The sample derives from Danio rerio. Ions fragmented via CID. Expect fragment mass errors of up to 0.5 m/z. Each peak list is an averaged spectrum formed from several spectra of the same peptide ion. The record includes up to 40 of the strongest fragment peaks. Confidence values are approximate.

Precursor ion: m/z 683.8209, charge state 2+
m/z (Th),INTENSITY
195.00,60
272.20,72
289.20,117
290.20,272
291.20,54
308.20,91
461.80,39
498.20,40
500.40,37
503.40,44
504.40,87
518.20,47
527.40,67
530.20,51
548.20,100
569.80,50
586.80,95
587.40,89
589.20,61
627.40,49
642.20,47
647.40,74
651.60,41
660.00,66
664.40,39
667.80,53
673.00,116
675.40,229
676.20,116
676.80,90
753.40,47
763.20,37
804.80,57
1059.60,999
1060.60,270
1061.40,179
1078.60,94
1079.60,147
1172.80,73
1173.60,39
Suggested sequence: HGIPVTDENDNR
Confidence: 0.99
Close rivals: none
PTMs: none
Molecular formula: C55H87N19O22
Theoretical neutral mass: 1365.6273 Da
Matched intensity: 50%
Backbone bonds with an ion: 6 of 11
Order taken from the database: H1-G2, P4-V5, T6-D7, N9-D10, N11-R12
Fragment ions: 272.20 y2-NH3 | 289.20 y2 | 290.20 b3-H2O | 308.20 b3 | 500.40 y4-H2O | 504.40 b5 | 518.20 y4 | 586.80 y10(2+) | 587.40 b6-H2O | 647.40 y5 | 1059.60 y9 | 1078.60 b10 | 1172.80 y10